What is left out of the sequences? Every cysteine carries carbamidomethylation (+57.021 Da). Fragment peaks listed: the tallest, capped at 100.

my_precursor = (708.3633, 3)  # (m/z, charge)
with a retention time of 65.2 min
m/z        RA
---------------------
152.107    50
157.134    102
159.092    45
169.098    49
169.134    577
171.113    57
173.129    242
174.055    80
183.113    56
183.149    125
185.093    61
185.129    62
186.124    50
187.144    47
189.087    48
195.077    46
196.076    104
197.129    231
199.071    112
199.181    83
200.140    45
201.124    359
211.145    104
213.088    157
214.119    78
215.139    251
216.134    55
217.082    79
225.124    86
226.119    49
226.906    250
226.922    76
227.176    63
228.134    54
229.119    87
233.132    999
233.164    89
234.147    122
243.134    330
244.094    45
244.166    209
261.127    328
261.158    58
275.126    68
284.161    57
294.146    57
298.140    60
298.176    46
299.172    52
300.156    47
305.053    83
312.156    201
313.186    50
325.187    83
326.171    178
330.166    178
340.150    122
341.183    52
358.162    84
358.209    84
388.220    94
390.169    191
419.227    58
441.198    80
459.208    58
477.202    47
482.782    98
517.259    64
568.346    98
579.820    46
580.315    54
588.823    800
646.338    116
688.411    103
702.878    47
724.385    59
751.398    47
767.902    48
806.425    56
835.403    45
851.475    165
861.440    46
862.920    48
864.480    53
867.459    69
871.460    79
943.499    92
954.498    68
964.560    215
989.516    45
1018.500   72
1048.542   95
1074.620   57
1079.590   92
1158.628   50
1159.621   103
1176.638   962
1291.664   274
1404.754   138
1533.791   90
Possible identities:
#1 M[+15.9949]IESLELDPN[+0.9840]LYRIGQSK: confident, 99%
PTMs: oxidation on M1 and deamidation on N10; Molecular formula: C92H151N23O32S; Monoisotopic mass: 2122.0616 Da; Explained intensity: 65%; Backbone bonds with an ion: 13 of 17; Precursor neutral mass: 2122.068 Da
Annotated peaks: 234.147 = y2+, 419.227 = y4+, 688.411 = y6+, 851.475 = y7+, 964.560 = y8+, 482.782 = y8++, 1079.590 = y9+, 1176.638 = y10+, 588.823 = y10++, 1291.664 = y11+, 646.338 = y11++, 1404.754 = y12+, 702.878 = y12++, 1533.791 = y13+, 867.459 = y15++, 261.127 = b2+, 390.169 = b3+, 477.202 = b4+, 216.134 = y2-H2O+, 1158.628 = y10-H2O+, 1159.621 = y10-NH3+, 579.820 = y10-H2O++, 580.315 = y10-NH3++, 197.129 = b2-CH4SO+, 326.171 = b3-CH4SO+, 233.132 = a2+, 171.113 = int. IG, 173.129 = int. SL-CO, 183.113 = int. SL-H2O, 185.093 = int. DP-CO, 189.087 = int. ES-CO, 199.071 = int. ES-H2O, 201.124 = int. SL, 213.088 = int. DP, 215.139 = int. IE-CO, 217.082 = int. ES, 225.124 = int. IE-H2O, 229.119 = int. LD, 243.134 = int. IE, 299.172 = int. IGQ, 312.156 = int. IES-H2O, 330.166 = int. IES, 340.150 = int. ELD-H2O, 358.162 = int. ELD, 441.198 = int. LDPN[+0.9840], 459.208 = int. ESLE

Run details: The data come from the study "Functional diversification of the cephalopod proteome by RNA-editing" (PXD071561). Sampled organism(s): Doryteuthis pealeii. Multi-protease digestion; acetyl-lysine, ADP-ribosylation remnant (snake venom phosphodiesterase) and ubiquitin remnant enrichments with matching abundance runs; LC-MS/MS on an Orbitrap Exploris 480. Digest: trypsin. Fragmentation: HCD; instrument: Orbitrap Exploris 480.